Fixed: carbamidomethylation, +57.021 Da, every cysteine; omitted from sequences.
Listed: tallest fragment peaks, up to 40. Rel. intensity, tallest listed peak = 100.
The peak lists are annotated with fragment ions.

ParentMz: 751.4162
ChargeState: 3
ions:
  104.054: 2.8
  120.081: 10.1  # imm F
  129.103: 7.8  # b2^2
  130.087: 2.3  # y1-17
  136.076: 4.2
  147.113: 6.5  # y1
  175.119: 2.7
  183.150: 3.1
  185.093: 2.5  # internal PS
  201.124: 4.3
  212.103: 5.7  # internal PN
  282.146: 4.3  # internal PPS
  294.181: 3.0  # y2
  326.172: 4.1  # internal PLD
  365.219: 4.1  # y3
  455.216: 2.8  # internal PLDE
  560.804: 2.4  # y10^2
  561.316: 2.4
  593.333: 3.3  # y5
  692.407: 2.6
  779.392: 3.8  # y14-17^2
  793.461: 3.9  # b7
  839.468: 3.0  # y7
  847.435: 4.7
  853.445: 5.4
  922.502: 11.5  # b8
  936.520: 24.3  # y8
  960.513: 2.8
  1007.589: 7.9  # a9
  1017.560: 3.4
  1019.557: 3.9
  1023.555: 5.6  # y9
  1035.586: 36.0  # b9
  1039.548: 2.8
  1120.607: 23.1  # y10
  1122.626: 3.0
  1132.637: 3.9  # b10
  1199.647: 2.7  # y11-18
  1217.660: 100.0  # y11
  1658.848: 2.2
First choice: KKPNPLDELPPSPFVLDAFK
Posterior probability: 99%
Formula: C107H166N24O29
Monoisotopic mass: 2251.2253 Da
Neutral mass: 2251.227 Da
Order not shown by the fragments: P3-D7, F14-V15, L16-D17

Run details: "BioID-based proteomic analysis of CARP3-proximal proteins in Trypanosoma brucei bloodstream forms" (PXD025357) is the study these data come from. The sample analysed here came from Trypanosoma brucei. Recorded for this sample: material: cells; time: bloodstream form. The digesting enzyme was trypsin. Spectra were acquired on Q Exactive. Fragments with a clear isotope pattern were recalculated as singly charged ions.